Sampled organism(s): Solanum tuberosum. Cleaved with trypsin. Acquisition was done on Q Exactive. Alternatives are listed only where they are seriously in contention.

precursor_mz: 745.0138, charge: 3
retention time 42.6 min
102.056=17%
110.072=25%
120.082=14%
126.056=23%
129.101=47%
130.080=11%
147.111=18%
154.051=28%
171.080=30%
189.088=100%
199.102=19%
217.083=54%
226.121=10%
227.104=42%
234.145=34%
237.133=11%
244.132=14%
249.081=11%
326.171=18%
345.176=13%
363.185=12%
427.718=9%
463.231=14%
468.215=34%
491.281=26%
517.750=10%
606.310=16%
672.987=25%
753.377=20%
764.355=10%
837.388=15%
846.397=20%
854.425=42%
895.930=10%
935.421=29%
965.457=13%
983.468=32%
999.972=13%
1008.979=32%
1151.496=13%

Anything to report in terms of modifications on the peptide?
None.

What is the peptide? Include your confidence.
SEPEVHTEAGNVETFDKESK (prob. 0.99)

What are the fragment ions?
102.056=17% [immonium E]
110.072=25% [immonium H]
120.082=14% [immonium F]
126.056=23% [unknown]
129.101=47% [y1-H2O]
130.080=11% [unknown]
147.111=18% [y1]
154.051=28% [unknown]
171.080=30% [unknown]
189.088=100% [a2]
199.102=19% [unknown]
217.083=54% [b2]
226.121=10% [unknown]
227.104=42% [EP internal]
234.145=34% [y2]
237.133=11% [VH internal]
244.132=14% [DK internal]
249.081=11% [unknown]
326.171=18% [PEV internal]
345.176=13% [y3-H2O]
363.185=12% [y3]
427.718=9% [y7++]
463.231=14% [PEVH internal]
468.215=34% [unknown]
491.281=26% [y4]
517.750=10% [unknown]
606.310=16% [y5]
672.987=25% [y18+++]
753.377=20% [y6]
764.355=10% [unknown]
837.388=15% [unknown]
846.397=20% [y15++]
854.425=42% [y7]
895.930=10% [y16++]
935.421=29% [unknown]
965.457=13% [y8-H2O]
983.468=32% [y8]
999.972=13% [y18-H2O++]
1008.979=32% [y18++]
1151.496=13% [b11]